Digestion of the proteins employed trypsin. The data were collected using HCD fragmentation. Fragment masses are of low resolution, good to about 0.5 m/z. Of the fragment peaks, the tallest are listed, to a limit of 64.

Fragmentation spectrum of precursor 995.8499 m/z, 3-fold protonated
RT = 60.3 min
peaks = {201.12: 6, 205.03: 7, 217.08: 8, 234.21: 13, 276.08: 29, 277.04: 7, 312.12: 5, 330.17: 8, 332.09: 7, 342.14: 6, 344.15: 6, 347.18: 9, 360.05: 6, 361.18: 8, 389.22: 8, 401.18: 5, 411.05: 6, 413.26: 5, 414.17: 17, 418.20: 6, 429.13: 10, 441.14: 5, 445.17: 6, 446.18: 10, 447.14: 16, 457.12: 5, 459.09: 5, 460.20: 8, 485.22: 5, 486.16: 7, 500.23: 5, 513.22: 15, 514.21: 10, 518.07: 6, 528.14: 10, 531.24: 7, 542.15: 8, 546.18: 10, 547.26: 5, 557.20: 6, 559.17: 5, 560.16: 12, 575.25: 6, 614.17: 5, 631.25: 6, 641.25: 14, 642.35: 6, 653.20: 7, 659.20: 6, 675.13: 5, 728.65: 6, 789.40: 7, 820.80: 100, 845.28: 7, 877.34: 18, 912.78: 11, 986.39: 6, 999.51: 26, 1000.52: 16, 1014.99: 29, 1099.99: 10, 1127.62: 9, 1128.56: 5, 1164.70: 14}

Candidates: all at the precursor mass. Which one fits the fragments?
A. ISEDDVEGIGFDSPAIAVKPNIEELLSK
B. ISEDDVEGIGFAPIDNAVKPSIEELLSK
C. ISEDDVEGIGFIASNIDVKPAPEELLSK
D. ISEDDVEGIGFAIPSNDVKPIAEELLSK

(D)

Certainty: 0.99
Assignments:
- 234.21: y2
- 347.18: y3
- 460.20: y4
- 789.40: y7
- 999.51: y9
- 500.23: y9 2+
- 1127.62: y10
- 820.80: y15 2+
- 877.34: y16 2+
- 912.78: y17 2+
- 1014.99: y19 2+
- 1099.99: y21 2+
- 201.12: b2
- 445.17: b4
- 560.16: b5
- 659.20: b6
- 845.28: b8
- 217.08: y2-NH3
- 312.12: b3-H2O
- 542.15: b5-H2O
- 641.25: b6-H2O
- 631.25: a6
- 642.35: b6-H2O iso1
- 1000.52: y9 iso1
- 1128.56: y10 iso1